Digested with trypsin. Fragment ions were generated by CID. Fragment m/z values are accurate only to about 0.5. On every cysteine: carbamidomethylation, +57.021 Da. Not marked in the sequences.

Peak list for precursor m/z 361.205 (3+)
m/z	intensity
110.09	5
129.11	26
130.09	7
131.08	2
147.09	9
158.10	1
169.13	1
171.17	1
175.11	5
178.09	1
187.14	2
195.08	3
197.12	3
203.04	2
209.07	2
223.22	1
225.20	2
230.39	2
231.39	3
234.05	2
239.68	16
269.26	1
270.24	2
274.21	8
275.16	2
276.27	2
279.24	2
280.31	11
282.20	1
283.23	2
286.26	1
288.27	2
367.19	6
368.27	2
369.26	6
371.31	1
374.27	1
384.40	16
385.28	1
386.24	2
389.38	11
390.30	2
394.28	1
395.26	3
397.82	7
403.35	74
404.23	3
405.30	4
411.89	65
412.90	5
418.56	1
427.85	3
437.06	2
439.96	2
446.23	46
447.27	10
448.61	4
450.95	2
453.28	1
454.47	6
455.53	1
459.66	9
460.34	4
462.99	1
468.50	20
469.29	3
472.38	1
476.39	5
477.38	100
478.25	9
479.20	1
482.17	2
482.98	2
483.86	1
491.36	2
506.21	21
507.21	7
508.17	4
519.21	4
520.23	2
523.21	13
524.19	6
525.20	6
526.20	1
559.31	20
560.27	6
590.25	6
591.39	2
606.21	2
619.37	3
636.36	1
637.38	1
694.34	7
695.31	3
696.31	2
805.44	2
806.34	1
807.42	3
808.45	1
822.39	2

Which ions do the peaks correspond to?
[(147.09, "y1+ +K"), (389.38, "y3+ +EL"), (446.23, "y4+ +G"), (559.31, "y5+ +I"), (280.31, "y5++"), (384.40, "y7++ +AH"), (477.38, "y9++ +GE"), (523.21, "b5+"), (411.89, "b8++ +IGE"), (129.11, "y1-H2O+"), (506.21, "b5-NH3+"), (459.66, "b9-H2O++ or b9-NH3++"), (468.50, "b9++ or y9-H2O++"), (110.09, "imm H"), (390.30, "y3+ isotope"), (447.27, "y4+ isotope"), (507.21, "b5-NH3+ isotope"), (524.19, "b5+ isotope"), (560.27, "y5+ isotope")]

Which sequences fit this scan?
KGEAHIGELK
ID confidence: confident
Alternative assignments: none found

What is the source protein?
Ribonuclease Y 1 (rny1, Q6MNQ3, Bdellovibrio bacteriovorus), residues 133 to 142.

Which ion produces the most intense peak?
The ion at m/z 477.38 is y9++, corresponding to the last 9 residues (GEAHIGELK), charge 2+.

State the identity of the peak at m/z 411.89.
The ion b8++ gives the peak at m/z 411.89; it corresponds to the first 8 residues (KGEAHIGE), charge 2+.

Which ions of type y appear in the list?
y1, y3, y4, y5, y7 and y9.